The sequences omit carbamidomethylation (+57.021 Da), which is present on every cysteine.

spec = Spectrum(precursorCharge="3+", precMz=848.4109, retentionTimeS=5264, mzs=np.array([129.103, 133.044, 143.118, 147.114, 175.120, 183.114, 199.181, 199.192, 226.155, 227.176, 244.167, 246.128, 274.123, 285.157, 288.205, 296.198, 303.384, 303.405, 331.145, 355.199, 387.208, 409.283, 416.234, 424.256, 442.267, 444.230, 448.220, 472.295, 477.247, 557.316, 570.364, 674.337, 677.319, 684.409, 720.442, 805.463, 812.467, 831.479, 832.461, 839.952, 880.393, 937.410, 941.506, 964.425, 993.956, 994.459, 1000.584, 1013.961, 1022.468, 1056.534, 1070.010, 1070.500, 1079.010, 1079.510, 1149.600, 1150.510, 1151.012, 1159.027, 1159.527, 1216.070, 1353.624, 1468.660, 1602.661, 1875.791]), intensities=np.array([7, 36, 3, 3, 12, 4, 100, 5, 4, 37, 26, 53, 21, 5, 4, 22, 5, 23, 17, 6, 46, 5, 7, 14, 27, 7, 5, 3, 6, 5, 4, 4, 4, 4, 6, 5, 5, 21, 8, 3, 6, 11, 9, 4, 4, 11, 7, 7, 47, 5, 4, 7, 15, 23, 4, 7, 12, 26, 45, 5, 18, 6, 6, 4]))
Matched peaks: y_1 = 147.114, y_2 = 244.167, y_4 = 442.267, y_5 = 570.364, y_6 = 684.409, y_7 = 812.467, y_8 = 941.506, y_9 = 1056.534, y_11 = 1353.624, y_11++ = 677.319, y_12 = 1468.660, y_14++ = 880.393, y_15++ = 937.410, y_16++ = 993.956, y_17++ = 1022.468, y_18++ = 1079.010, y_19++ = 1159.027, b_2 = 227.176, b_3 = 387.208, b_5 = 557.316, y_1-H2O = 129.103, y_2-H2O = 226.155, y_4-H2O = 424.256, y_17-NH3++ = 1013.961, y_18-H2O++ = 1070.010, y_18-NH3++ = 1070.500, a_2 = 199.181, int(IC-CO) = 246.128, int(IC) = 274.123, int(GLN) = 285.157, int(CIG) = 331.145, int(ICIG) = 444.230, int(GLNY) = 448.220, Imm-C(cam) = 133.044, y_18++ 13C = 1079.510, y_19++ 13C = 1159.527
Sequence: IICIGLNYQDHCDEQNKPTPK, 99%
Modifications: only the fixed ones | Monoisotopic mass: 2542.1944 Da | Precursor mass error: +6.5 ppm | Backbone bonds with an ion: 16 of 20 | Protein match: GH23390p (Dmel\CG6028, Q95SI7) | Position in protein: 85-105 | Taxon: Drosophila melanogaster | Measured neutral mass: 2542.211 Da

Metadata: Sample origin: Drosophila melanogaster. The digestion used trypsin. Which fragmentation method? HCD.